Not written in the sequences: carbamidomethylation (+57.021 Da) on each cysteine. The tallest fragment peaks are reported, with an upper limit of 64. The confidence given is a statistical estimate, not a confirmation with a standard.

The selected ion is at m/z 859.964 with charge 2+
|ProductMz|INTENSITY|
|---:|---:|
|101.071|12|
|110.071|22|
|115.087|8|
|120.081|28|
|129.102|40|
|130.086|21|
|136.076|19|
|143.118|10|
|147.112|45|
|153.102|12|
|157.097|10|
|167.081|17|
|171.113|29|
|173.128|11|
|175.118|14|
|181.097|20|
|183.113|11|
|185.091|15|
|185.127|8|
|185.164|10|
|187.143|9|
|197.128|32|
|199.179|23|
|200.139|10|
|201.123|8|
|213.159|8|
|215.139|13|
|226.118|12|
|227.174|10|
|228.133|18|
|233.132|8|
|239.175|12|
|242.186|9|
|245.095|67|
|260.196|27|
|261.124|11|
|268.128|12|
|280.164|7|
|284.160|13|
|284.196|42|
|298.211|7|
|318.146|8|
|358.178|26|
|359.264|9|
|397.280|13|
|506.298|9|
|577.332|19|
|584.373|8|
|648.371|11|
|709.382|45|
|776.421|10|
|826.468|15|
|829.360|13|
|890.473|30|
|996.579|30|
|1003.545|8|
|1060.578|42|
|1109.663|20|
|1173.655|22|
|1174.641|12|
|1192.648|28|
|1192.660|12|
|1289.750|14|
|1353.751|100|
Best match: ITSPM[Oxidation]LGLNQAAM[Oxidation]VLK (confidence 99%)
Mods: oxidation on M5 and oxidation on M13; Matched intensity: 55%; Measured neutral mass: 1717.913 Da; Stretches of unproven order: I1-T2, P4-M5
Peak labels:
- 1353.751: y13-64
- 147.112: y1
- 709.382: y13(2+)
- 1060.578: y10
- 284.196: internal LGL
- 129.102: y1-18
- 197.128: b2-18
- 996.579: y10-64
- 890.473: y8
- 260.196: y2
- 358.178: internal PM[Oxidation]L
- 1173.655: y11
- 130.086: y1-17
- 1109.663: y11-64
- 577.332: y5
- 826.468: y8-64
- 215.139: b2
- 284.160: b3-18
- 101.071: imm. Q
- 648.371: y6
- 776.421: y7
- 359.264: y3
- 187.143: a2
- 506.298: y4
- 242.186: y2-18
- 1003.545: y9
- 318.146: internal M[Oxidation]LG
- 584.373: y6-64

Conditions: The protein sample was treated with trypsin for digestion. MS used: Q Exactive. These are deconvoluted peaks, so an ion of higher charge, the precursor included, can appear at its 1+ m/z.